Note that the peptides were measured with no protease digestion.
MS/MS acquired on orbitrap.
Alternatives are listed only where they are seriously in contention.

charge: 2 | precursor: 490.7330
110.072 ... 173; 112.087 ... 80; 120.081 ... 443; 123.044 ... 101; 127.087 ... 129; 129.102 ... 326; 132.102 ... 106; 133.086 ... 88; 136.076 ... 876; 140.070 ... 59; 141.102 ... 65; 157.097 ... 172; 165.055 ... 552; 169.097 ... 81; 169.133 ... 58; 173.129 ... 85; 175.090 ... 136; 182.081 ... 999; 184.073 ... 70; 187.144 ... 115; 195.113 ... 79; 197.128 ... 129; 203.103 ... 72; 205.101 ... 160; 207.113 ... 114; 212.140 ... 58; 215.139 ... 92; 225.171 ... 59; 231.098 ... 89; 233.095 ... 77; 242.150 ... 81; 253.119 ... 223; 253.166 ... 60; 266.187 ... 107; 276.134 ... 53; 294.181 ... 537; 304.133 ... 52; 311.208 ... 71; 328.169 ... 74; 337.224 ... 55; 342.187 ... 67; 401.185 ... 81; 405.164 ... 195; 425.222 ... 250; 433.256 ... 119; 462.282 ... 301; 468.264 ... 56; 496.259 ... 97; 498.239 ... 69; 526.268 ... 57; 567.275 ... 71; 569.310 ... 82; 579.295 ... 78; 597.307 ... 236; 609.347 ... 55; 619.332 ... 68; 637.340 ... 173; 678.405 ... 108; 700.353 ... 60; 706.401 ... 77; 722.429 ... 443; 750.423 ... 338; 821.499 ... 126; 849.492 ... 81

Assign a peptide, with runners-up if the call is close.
{"TMAPPVMAY": "confident"}

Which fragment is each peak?
136.076 Imm-Y | 182.081 y1 | 205.101 a2 | 233.095 b2 | 253.119 y2 | 276.134 a3 | 294.181 int(PPV) | 304.133 b3 | 328.169 int(PVM) | 401.185 b4 | 425.222 int(PPVM) | 496.259 int(PPVMA) | 498.239 b5 | 569.310 a6 | 579.295 b6-H2O | 597.307 b6

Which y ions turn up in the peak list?
y1 and y2.

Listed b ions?
b2, b3, b4, b5 and b6.

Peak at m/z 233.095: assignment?
The m/z 233.095 peak is b2, meaning the first 2 residues (TM), charge 1+.